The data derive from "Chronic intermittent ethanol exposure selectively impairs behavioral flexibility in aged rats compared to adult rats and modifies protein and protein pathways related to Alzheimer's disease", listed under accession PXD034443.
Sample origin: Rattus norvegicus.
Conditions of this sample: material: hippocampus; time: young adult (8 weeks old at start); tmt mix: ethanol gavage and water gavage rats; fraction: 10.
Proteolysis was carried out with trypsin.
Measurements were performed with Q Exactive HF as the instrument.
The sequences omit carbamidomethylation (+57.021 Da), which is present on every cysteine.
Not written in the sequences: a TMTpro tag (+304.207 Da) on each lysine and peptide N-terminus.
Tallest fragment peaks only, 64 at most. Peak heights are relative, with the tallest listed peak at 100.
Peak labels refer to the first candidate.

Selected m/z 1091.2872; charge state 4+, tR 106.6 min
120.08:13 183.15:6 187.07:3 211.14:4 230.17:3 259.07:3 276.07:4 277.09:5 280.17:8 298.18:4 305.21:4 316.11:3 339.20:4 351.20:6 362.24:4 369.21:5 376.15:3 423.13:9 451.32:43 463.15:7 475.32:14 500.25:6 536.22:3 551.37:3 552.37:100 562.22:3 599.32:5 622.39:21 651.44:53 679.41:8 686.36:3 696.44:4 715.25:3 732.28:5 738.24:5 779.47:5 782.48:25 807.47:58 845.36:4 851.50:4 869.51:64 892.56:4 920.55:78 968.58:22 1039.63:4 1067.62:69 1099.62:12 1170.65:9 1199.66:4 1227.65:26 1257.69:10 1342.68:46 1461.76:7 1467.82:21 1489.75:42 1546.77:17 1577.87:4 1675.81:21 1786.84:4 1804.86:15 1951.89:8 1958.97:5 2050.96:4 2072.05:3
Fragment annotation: 451.32 (y1), 552.37 (y2), 651.44 (y3), 782.48 (y4), 869.51 (y5), 968.58 (y6), 1099.62 (y7), 1170.65 (y8), 1257.69 (y9), 1467.82 (y11), 362.24 (b1), 475.32 (b2), 622.39 (b3), 679.41 (b4), 807.47 (b5), 920.55 (b6), 1067.62 (b7), 1227.65 (b8), 1342.68 (b9), 1489.75 (b10), 1546.77 (b11), 1675.81 (b12), 1804.86 (b13), 1951.89 (b14), 2050.96 (b15), 851.50 (y5-H2O), 1577.87 (y12-H2O), 1786.84 (b13-H2O), 779.47 (a5), 892.56 (a6), 1039.63 (a7), 1199.66 (a8), 1461.76 (a10), 183.15 (internal PL-CO), 187.07 (internal GE), 211.14 (internal PL), 259.07 (internal EM(ox)-H2O), 276.07 (internal CD), 277.09 (internal EM(ox)), 280.17 (internal PLS-H2O), 298.18 (internal PLS), 316.11 (internal GEE), 339.20 (internal QPL), 369.21 (internal PLSA), 376.15 (internal EM(ox)V), 423.13 (internal FCD), 463.15 (internal GEEM(ox)), 500.25 (internal PLSAM), 536.22 (internal LFCD), 599.32 (internal PLSAMV), 120.08 (immonium F), 305.21 (intact tag)
Possible identities: {"GLFGQLFCDFGEEM(ox)VLTDSNGEQPLSAMVSMVTK": "almost certain, 99%"}
Theoretical neutral mass: 4361.1225 Da; Precursor error: -0.6 ppm; Backbone bonds with an ion: 25 of 33; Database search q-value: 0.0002; Protein's organism: Rattus norvegicus; Measured neutral mass: 4361.120 Da; Order not fixed by the main ion series: L16-Q23, P24-L25